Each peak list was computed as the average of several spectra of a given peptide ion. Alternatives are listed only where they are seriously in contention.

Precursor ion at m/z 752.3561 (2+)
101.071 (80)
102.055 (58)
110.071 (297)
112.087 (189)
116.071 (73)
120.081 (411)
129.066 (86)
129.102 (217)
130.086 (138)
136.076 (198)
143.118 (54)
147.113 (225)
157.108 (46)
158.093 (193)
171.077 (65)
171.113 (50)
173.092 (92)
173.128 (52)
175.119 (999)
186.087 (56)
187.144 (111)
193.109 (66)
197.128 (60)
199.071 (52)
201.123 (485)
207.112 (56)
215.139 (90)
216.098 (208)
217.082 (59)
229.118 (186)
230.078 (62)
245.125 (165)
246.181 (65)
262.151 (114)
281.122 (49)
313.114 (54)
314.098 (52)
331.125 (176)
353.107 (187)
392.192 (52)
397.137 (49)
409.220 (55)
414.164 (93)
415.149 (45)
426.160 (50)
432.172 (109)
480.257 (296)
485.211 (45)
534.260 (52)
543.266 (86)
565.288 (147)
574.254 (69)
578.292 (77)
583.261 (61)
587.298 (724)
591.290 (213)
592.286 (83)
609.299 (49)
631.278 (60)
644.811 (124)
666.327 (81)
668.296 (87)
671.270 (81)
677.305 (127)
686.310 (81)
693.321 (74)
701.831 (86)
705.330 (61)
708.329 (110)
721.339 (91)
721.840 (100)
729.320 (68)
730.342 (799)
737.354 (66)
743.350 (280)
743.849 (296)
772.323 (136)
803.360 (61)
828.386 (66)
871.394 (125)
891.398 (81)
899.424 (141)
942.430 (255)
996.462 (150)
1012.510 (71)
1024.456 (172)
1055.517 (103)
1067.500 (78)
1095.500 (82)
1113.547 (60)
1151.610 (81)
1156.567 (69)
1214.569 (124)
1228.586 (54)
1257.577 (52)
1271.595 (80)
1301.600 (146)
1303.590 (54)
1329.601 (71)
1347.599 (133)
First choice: TNDTLAVTGEAFSR with a sodium ion in place of a proton (+21.982 Da); the site is not settled
Probability: 99%
Other contenders: none in contention
Protein match: L-cystine-binding protein TcyJ (tcyJ, P0AEM9)
Location: 208-221
Protein's organism: Escherichia coli
Peaks accounted for: 102.055: Imm-E; 112.087: Imm-R-17; 120.081: Imm-F; 157.108: y1-18; 158.093: y1-17; 175.119: y1; 199.071: b2-17; 216.098: b2; 245.125: y2-17; 262.151: y2; 353.107: b3; 392.192: y3-17; 409.220: y3; 480.257: y4; 591.290: y5-18; 592.286: y5-18 iso1; 609.299: y5; 644.811: y12^2; 666.327: y6; 693.321: y13-17^2; 701.831: y13^2; 737.354: b7; 743.350: parent-18^2; 743.849: parent-17^2; 996.462: a10; 1024.456: b10; 1067.500: a11; 1095.500: b11; 1151.610: y11; 1271.595: y12-17; 1301.600: a13; 1329.601: b13

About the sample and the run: Sample: Escherichia coli. These are HCD spectra.